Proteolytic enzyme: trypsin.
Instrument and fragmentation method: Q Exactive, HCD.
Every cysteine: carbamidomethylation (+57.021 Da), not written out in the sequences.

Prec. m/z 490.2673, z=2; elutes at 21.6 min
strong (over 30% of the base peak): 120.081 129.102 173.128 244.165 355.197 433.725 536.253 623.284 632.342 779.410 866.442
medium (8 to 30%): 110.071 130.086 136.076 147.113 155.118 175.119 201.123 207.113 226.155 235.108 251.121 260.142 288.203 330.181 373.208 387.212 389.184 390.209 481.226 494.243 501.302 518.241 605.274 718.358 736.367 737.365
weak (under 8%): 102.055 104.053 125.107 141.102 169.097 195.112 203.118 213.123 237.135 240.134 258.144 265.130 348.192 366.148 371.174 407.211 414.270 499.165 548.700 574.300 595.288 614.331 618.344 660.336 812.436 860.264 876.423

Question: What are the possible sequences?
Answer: LSFMKEPK
Probability correct: 99%
Close rivals: none found

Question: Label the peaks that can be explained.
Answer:
mz,ion
102.055,E immonium
104.053,M immonium
120.081,F immonium
129.102,y1-H2O
130.086,y1-NH3
147.113,y1
173.128,a2
201.123,b2
207.113,int(SF-CO)
226.155,y2-H2O
235.108,int(SF)
240.134,int(KE-H2O)
244.165,y2
258.144,int(KE)
260.142,int(MK)
330.181,b3-H2O
348.192,b3
355.197,y3-H2O
366.148,int(SFM)
371.174,int(MKE-H2O)
373.208,y3
389.184,int(MKE)
390.209,y6²⁺
407.211,int(FMK)
433.725,y7²⁺
494.243,int(SFMK)
501.302,y4
536.253,int(FMKE)
614.331,y5-H2O
632.342,y5
718.358,b6-H2O
736.367,b6
779.410,y6
866.442,y7

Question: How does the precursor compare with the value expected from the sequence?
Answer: Calculation gives m/z 490.2677, hence an error of -0.8 ppm.

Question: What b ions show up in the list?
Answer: b2, b3 and b6.